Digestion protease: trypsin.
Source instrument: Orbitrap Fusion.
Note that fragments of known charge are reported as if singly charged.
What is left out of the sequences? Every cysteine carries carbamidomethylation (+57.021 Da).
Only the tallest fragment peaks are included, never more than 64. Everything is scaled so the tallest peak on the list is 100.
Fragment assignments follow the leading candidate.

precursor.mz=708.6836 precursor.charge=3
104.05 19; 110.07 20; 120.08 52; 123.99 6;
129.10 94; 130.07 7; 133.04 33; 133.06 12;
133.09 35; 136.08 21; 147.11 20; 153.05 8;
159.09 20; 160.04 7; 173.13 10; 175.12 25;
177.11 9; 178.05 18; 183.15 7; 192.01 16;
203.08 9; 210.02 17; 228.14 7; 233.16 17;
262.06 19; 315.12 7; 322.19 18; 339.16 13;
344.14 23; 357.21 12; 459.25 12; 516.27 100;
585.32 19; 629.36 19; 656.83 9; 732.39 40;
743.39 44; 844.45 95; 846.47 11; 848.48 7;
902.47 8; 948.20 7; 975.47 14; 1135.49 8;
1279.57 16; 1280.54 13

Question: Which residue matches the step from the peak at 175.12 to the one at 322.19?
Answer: Gap 147.07: phenylalanine (F), residue mass 147.07.

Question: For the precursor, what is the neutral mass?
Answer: 2123.029 Da, from (m/z − 1.00728) × 3.

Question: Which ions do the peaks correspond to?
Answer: 175.12 -> y1, 322.19 -> y2, 459.25 -> y3, 516.27 -> y4, 629.36 -> y5, 743.39 -> y6, 844.45 -> y7, 975.47 -> y8, 1135.49 -> y9, 1279.57 -> y11, 357.21 -> b3, 585.32 -> b5, 732.39 -> b6, 228.14 -> int. NI, 344.14 -> int. DEV, 104.05 -> immonium M, 110.07 -> immonium H, 120.08 -> immonium F, 133.04 -> immonium C(cam)

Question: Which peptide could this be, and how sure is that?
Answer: KIDEVFIGSCMTNIGHFR
Estimated confidence: 99%

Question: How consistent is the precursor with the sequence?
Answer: The calculated m/z comes out at 708.6837, for an error of -0.1 ppm.

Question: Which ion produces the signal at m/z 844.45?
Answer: For m/z 844.45, the assignment is y7: the last 7 residues (TNIGHFR), charge 1+.

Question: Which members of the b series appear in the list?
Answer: b3, b5 and b6.